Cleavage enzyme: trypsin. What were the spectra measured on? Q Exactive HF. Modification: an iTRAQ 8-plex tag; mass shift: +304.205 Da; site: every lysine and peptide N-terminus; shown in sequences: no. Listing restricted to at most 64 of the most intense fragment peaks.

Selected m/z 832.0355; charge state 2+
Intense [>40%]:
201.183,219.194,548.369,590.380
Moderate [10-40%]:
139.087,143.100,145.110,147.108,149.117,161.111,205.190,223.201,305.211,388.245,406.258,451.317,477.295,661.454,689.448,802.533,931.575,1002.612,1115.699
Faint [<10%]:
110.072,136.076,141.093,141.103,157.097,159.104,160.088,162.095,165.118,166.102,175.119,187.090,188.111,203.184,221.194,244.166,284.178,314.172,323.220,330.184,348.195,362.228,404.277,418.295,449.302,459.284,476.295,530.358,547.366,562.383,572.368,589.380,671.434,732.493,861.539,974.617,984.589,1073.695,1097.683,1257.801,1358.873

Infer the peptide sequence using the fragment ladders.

The precursor's neutral mass is 1662.056 Da, given m/z 832.0355 and charge 2+.

Take water plus a proton (19.018) as the start and read the y series from the C-terminus:
y1 451.317: +432.299 = K(+304.21)
y2 548.369: +97.052 = P
y3 661.454: +113.085 = L/I
y4 732.493: +71.039 = A
y5 861.539: +129.046 = E
y6 974.617: +113.078 = L/I
y7 1073.695: +99.078 = V
y9 1257.801: +184.106 = a mass that would fit A + L/I
Between the last y ion and the whole peptide (MH+): 405.26 = T with the terminal +304.21

In the b series, reading runs from the N-terminus and begins at a proton (1.007):
b1 406.258: +405.251 = T with the terminal +304.21
b2 477.295: +71.037 = A
b3 590.380: +113.085 = L/I
b4 689.448: +99.068 = V
b5 802.533: +113.085 = L/I
b6 931.575: +129.042 = E
b7 1002.612: +71.037 = A
b8 1115.699: +113.087 = L/I
Remaining mass between the last b ion and MH+ - H2O: 529.35 = a mass that would fit K(+304.21) + P

Peptide: TALVLEALPK | calculated mass: 1662.054 Da. The mass differences alone cannot distinguish L from I.

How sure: very high, 99%
Identified fragments: 548.37 -> y(2), 590.38 -> b(3), 689.45 -> b(4), 1002.61 -> b(7), 477.30 -> b(2), 931.58 -> b(6), 451.32 -> y(1), 406.26 -> b(1), 802.53 -> b(5), 305.21 -> whole tag, 1115.70 -> b(8), 661.45 -> y(3), 974.62 -> y(6), 732.49 -> y(4), 459.28 -> b(2)-H2O, 562.38 -> a(3), 861.54 -> y(5), 1073.70 -> y(7), 449.30 -> a(2), 314.17 -> internal LEA, 1257.80 -> y(9), 572.37 -> b(3)-H2O, 530.36 -> y(2)-H2O, 671.43 -> b(4)-H2O, 1097.68 -> b(8)-H2O